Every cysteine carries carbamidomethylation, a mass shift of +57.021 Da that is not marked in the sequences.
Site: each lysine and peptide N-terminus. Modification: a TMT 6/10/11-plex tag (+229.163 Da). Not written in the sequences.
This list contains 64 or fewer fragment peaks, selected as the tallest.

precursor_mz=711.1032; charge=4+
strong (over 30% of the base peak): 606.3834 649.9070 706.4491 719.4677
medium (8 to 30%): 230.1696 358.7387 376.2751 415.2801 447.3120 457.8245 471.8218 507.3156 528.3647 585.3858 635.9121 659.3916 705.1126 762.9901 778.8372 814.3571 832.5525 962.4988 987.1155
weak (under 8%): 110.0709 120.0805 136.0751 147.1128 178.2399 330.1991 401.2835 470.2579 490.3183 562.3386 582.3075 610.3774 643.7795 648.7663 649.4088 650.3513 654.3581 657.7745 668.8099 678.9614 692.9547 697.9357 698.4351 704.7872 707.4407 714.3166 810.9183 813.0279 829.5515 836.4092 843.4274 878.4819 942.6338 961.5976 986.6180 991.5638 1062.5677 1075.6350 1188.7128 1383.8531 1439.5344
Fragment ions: 376.28 -> y1+ +K; 447.31 -> y2+ +A; 562.34 -> y3+ +D; 659.39 -> y4+ +P; 330.20 -> y4++; 657.77 -> b8++; 714.32 -> b9++ +L; 778.84 -> b10++ +E; 814.36 -> b11++ +A; 648.77 -> b8-H2O++; 110.07 -> immonium H; 136.08 -> immonium Y; 230.17 -> intact tag
ID: DMHYYQSCLEAILQNSPDAK (0.90)
Modified residues: only the fixed ones | Monoisotopic mass: 2840.3879 Da | Mass error: -1.5 ppm | Backbone bonds with an ion: 8 of 19 | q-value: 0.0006 | Order not fixed by the main ion series: D1-C8, I12-S16

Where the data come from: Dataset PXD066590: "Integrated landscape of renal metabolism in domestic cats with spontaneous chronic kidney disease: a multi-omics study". The sample was obtained from Felis catus. Recorded for this sample: material: kidney medulla. Digestion protease: trypsin. The instrument was Orbitrap Fusion Lumos.